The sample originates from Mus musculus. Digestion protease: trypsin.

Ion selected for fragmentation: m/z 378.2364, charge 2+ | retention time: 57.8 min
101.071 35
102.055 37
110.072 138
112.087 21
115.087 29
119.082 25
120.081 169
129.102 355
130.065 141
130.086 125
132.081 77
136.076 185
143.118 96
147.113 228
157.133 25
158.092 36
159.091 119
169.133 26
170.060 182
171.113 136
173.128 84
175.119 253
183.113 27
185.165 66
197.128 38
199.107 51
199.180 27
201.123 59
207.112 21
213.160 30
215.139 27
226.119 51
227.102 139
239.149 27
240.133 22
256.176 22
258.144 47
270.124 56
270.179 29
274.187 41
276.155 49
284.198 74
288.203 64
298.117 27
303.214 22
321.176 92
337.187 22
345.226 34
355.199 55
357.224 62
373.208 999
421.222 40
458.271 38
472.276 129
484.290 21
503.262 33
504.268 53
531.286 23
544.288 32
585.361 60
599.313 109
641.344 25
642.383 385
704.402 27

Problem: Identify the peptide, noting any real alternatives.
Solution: LGLVPEK
Estimated probability: 0.90
Close rivals: LGIVPEK (0.10)

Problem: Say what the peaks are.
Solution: 102.055 E immonium, 129.102 y(1)-18, 130.086 y(1)-17, 143.118 a(2), 147.113 y(1), 169.133 internal-VP-28, 171.113 b(2), 185.165 internal-LV-28, 197.128 internal-VP, 199.107 internal-PE-28, 213.160 internal-LV, 227.102 internal-PE, 258.144 y(2)-18, 270.179 internal-GLV, 276.155 y(2), 284.198 b(3), 355.199 y(3)-18, 373.208 y(3), 472.276 y(4), 585.361 y(5), 642.383 y(6)

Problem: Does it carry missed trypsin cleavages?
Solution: Missed cleavages: none.

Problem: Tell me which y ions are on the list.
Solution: y1, y2, y3, y4, y5 and y6.

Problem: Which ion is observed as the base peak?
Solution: You are looking at y(3) at m/z 373.208, which corresponds to the last 3 residues (PEK), charge 1+.